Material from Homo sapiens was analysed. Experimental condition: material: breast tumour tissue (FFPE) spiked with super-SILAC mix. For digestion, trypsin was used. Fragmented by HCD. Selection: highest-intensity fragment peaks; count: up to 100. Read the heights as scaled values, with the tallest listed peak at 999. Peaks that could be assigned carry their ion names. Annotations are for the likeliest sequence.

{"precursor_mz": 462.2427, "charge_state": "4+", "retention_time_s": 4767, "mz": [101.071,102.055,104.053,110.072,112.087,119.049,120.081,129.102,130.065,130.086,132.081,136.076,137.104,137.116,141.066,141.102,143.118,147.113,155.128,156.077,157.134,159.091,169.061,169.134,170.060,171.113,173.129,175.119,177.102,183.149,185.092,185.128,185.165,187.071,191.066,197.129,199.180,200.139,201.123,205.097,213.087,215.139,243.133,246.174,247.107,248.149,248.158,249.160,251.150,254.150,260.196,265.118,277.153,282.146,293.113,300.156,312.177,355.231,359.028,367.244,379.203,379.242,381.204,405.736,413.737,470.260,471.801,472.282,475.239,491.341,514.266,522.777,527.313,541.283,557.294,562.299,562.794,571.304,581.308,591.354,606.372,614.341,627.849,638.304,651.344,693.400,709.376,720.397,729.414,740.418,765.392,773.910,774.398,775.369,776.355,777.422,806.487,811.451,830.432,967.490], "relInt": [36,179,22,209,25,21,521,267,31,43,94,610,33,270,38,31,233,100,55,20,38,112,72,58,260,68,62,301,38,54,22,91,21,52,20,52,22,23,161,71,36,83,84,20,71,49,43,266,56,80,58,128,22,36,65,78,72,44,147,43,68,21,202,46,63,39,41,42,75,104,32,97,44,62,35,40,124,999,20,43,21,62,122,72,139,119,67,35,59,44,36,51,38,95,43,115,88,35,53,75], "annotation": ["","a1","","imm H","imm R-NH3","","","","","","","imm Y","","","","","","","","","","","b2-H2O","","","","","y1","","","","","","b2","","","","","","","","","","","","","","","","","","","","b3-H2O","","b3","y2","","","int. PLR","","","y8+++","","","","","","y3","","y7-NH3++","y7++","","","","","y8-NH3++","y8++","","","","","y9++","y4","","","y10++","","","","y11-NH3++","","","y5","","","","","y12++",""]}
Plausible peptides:
* EGLEYIPLRHYYHR [very high]
Mass error: +5.1 ppm | Share of listed intensity explained: 39% | Protein match: Delta(24)-sterol reductase (DHCR24, Q15392) | Residues: 317-330 | Precursor neutral mass: 1844.942 Da